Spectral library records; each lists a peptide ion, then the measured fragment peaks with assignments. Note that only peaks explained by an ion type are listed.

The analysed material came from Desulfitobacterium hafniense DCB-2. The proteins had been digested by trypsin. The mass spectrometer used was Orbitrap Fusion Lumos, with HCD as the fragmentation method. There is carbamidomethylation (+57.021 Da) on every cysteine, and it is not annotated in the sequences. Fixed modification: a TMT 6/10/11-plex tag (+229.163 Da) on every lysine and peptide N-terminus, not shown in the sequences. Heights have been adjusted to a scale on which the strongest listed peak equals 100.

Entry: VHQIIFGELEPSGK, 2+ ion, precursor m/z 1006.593
110.072 17 H immonium
230.172 96 cleaved tag
242.152 3 int QI
266.127 27 int HQ
300.157 4 int GEL
301.246 38 a1
329.241 50 b1
334.142 5 int FGE
355.237 4 int QII
376.279 13 y1
379.212 12 int HQI
433.301 16 y2
438.307 15 a2
447.226 3 int IFGE
466.302 47 b2
492.297 9 int HQII
520.333 5 y3
566.366 18 a3
594.361 75 b3
599.376 4 y4-H2O
617.387 100 y4
679.451 14 a4
707.446 42 b4
728.420 9 y5-H2O
746.430 16 y5
792.536 6 a5
820.530 21 b5
859.515 12 y6
967.598 9 b6
968.603 10 b6 M+1
970.550 3 y7-H2O
988.557 6 y7
1024.621 4 b7
1045.579 17 y8
1153.664 9 b8
1154.668 12 b8 M+1
1192.649 17 y9
1193.651 20 y9 M+1
1266.747 4 b9
1305.737 9 y10
1306.734 13 y10 M+1
1395.791 6 b10
1418.818 3 y11
Posterior probability: 99%

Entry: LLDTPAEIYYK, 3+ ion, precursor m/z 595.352
102.056 7 E immonium
136.077 45 Y immonium
141.103 5 int PA-CO
169.099 9 int PA
201.089 2 int AE
230.172 23 cleaved tag
270.147 2 int TPA
298.142 16 int PAE
315.262 5 a1
343.258 13 b1
376.280 65 y1
428.348 2 a2
456.343 12 b2
539.345 100 y2
571.371 71 b3
644.425 7 a4
654.409 21 b4-H2O
672.420 89 b4
702.409 74 y3
751.463 3 b5-H2O
769.474 4 b5
812.516 9 a6
815.495 12 y4
840.511 38 b6
926.529 2 y5-H2O
941.560 16 a7
944.538 4 y5
951.544 2 b7-H2O
969.555 70 b7
1015.576 2 y6
1054.646 2 a8
1082.640 7 b8
Posterior probability: 99%

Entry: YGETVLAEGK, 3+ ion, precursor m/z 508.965
102.056 20 E immonium
230.172 69 cleaved tag
376.279 100 y1
393.237 10 b1
433.301 81 y2
450.259 8 b2
544.335 9 y3-H2O
551.308 6 a3
562.345 48 y3
579.303 38 b3
633.383 44 y4
652.356 15 a4
662.341 31 b4-H2O
680.351 90 b4
746.467 11 y5
751.425 25 a5
761.410 10 b5-H2O
779.420 71 b5
892.505 12 b6
Posterior probability: 99%

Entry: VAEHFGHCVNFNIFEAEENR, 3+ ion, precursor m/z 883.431
110.072 100 H immonium
120.082 25 F immonium
167.094 37 int GH-CO
175.120 42 y1
195.089 15 int GH
230.172 40 cleaved tag
289.164 56 y2
329.242 13 b1
333.695 35 b4++
400.279 32 b2
435.741 18 b6++
529.324 99 b3
584.286 36 b8++
618.288 18 y5
638.389 31 a4
666.383 63 b4
690.843 24 b10++
747.333 18 y6
785.457 16 a5
813.452 44 b5
870.474 73 b6
894.402 52 y7
1007.484 18 y8
1268.600 22 y10
1269.600 29 y10 M+1
1382.649 30 y11
Posterior probability: 99%

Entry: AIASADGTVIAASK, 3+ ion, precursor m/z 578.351
230.172 51 cleaved tag
301.210 5 b1
376.280 100 y1
414.296 8 b2
463.312 32 y2
485.334 14 b3
534.350 39 y3
554.356 6 b4-H2O
572.366 17 b4
605.388 41 y4
643.404 12 b5
718.473 19 y5
758.432 19 b6
815.454 18 b7
888.508 6 a8
898.492 39 b8-H2O
916.503 30 b8
997.562 6 b9-H2O
1015.572 10 b9
Posterior probability: 99%

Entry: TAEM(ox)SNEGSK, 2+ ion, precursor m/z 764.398
230.172 44 cleaved tag
303.225 9 a1
331.220 16 b1
374.263 7 a2
376.278 12 y1
402.258 13 b2
445.300 4 y2-H2O
463.311 6 y2
503.307 14 a3
520.333 17 y3
531.302 21 b3
614.340 6 b4-CH4SO
649.376 9 y4
701.371 5 b5-CH4SO
732.395 100 precursor-CH4SO++
746.391 3 y5-NH3
815.415 7 b6-CH4SO
850.451 15 y6
933.489 12 y7-CH4SO
944.459 10 b7-CH4SO
1001.481 2 b8-CH4SO
1062.532 8 y8-CH4SO
1088.513 4 b9-CH4SO
1133.570 12 y9-CH4SO
Posterior probability: 99%